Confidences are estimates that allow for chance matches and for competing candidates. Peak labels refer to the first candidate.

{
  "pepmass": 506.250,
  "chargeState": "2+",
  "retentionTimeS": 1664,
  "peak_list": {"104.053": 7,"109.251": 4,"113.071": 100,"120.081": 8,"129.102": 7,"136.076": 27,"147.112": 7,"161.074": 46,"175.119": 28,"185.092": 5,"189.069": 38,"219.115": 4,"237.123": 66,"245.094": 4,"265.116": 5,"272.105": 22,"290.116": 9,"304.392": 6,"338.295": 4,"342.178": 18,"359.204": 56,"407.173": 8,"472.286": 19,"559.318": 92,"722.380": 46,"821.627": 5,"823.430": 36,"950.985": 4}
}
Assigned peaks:
m/z 104.053: immonium M
m/z 136.076: immonium Y
m/z 161.074: a2
m/z 175.119: y1
m/z 185.092: int PS
m/z 189.069: b2
m/z 237.123: int TY-CO
m/z 265.116: int TY
m/z 272.105: b3-H2O
m/z 290.116: b3
m/z 342.178: y3-NH3
m/z 359.204: y3
m/z 472.286: y4
m/z 559.318: y5
m/z 722.380: y6
m/z 823.430: y7
Call: GMTYSLPSR, probability 99%
Formula: C43H70N12O14S | Monoisotopic mass: 1010.4855 Da | Protein: dihydroxy-acid dehydratase (PCOR1329_LOCUS78487, A0ABN9XSH3) | Position in protein: 106-114 | Residues whose order the peaks leave open: G1-M2, P7-S8

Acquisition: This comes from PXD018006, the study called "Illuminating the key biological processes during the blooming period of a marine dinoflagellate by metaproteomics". In terms of species, the sample is from Prorocentrum donghaiense. Recorded for this sample: material: cells (field phytoplankton); setting: coastal sea, dinoflagellate bloom area; extract: tryptic peptides, high-pH reversed-phase fraction. The protein sample was treated with trypsin for digestion. Setup: Q Exactive HF, HCD.